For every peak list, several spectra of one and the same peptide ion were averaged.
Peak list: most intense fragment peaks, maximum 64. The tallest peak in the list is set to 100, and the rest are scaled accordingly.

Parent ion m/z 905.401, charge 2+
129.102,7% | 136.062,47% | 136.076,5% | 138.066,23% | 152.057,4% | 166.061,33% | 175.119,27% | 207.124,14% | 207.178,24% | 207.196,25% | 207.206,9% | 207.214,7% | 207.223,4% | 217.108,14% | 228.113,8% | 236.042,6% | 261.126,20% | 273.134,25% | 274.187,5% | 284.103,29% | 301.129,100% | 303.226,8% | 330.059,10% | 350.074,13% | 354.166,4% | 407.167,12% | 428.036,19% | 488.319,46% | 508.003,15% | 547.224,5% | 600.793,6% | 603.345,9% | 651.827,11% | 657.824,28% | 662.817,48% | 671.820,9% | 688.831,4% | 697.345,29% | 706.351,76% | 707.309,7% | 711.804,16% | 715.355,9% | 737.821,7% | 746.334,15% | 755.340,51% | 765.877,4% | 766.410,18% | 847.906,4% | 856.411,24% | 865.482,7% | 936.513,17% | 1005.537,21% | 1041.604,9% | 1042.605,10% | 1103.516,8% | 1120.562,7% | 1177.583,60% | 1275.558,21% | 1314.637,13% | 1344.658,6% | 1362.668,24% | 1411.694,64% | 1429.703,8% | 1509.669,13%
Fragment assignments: {"y1 +R": 175.119, "y2 +V": 274.187, "y4 +TI": 488.319, "y5 +D": 603.345, "y6 +Y": 766.410, "y7 +V": 865.482, "y8 +A": 936.513, "y9 +S[Phospho]": 1103.516, "y11 +GD": 1275.558, "y13 +PH": 1509.669, "y13²⁺": 755.340, "b2 +YH": 301.129, "y9-H3PO4": 1005.537, "y10-H3PO4": 1120.562, "y11-H3PO4": 1177.583, "y12-H3PO4": 1314.637, "y12-H3PO4²⁺": 657.824, "y13-H3PO4": 1411.694, "y13-H3PO4²⁺": 706.351, "y13-H2O²⁺": 746.334, "a2": 273.134, "prec-H3PO4²⁺": 856.411, "internal-PHGD": 407.167, "imm(Y)": 136.076}
Best candidate: YHPHGDS[Phospho]AVYDTIVR
Estimated confidence: 99%
PTMs: phosphorylation on S7
Explained intensity: 54%
Cleavages seen: 10 of 14
Protein match: DNA gyrase subunit A (gyrA, P0AES4)

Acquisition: This sample is of Escherichia coli origin. Fragment ions were generated by HCD.